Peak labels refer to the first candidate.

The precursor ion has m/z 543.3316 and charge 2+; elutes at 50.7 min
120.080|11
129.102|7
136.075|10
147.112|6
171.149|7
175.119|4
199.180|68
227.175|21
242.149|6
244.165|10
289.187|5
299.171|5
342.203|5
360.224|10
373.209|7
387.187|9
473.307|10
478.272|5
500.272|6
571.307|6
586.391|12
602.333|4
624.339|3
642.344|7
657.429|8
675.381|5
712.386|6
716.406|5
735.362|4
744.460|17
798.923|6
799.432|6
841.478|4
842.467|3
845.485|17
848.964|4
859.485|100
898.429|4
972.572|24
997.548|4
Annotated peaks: y1-H2O = 129.102 | y1 = 147.112 | a2 = 199.180 | b2 = 227.175 | y3 = 289.187 | b3 = 342.203 | y4 = 360.224 | int(LDSA) = 387.187 | y5 = 473.307 | y10-NH3^2+ = 478.272 | b5 = 500.272 | y6 = 586.391 | y7 = 657.429 | y8 = 744.460 | y9-H2O = 841.478 | y9-NH3 = 842.467 | y9 = 859.485 | y10 = 972.572
Possible sequences:
- ILDSAIIAAAK, confident, 99%
Modified residues: none
Error: -0.5 ppm
Explained intensity: 69%
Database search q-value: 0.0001
Observed mass: 1084.649 Da
Order not fixed by the main ion series: none

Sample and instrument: The peptides result from digestion with trypsin. Instrument used: LTQ Orbitrap. Fragmentation used: HCD.